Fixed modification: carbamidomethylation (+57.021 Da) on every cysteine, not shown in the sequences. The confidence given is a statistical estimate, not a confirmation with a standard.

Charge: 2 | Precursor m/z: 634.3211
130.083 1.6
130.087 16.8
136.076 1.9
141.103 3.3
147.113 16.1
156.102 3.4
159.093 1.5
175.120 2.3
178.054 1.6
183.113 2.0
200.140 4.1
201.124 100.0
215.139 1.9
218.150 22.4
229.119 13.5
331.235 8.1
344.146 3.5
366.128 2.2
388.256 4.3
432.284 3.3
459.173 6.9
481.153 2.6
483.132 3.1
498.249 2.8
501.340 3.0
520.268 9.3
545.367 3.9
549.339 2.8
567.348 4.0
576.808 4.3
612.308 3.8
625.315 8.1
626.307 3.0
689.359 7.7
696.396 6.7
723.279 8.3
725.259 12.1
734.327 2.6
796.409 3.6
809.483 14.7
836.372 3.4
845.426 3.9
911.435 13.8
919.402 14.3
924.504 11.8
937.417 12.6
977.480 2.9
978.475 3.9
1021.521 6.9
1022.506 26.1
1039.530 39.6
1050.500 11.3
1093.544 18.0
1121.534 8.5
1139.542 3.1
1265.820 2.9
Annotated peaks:
147.113 y1 +K
218.150 y2 +A
331.235 y3 +L
432.284 y4 +T
545.367 y5 +L
696.396 y6 +E[+21.9819]
809.483 y7 +L
924.504 y8 +D
1039.530 y9 +D
520.268 y9^2+
576.808 y10^2+ +I
229.119 b2 +DI
344.146 b3 +D
459.173 b4 +D
723.279 b6 +LE[+21.9819]
836.372 b7 +L
937.417 b8 +T
1050.500 b9 +L
1121.534 b10 +A
130.087 y1-17
200.140 y2-18
1021.521 y9-18
1022.506 y9-17
919.402 b8-18
201.124 a2
1093.544 a10
625.315 precursor-18^2+
215.139 internal LT
Interpretation: DIDDLELTLAK plus a sodium ion in place of a proton (+21.982 Da), site not determined
Estimated probability: 90%

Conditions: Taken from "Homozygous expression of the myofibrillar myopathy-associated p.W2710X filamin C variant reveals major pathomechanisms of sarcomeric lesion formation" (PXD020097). The sample analysed here came from Mus musculus. Sample details: material: soleus muscle fiber sarcoplasm, laser-microdissected; extract: tryptic digest. The protease here was trypsin. Acquisition instrument: Q Exactive.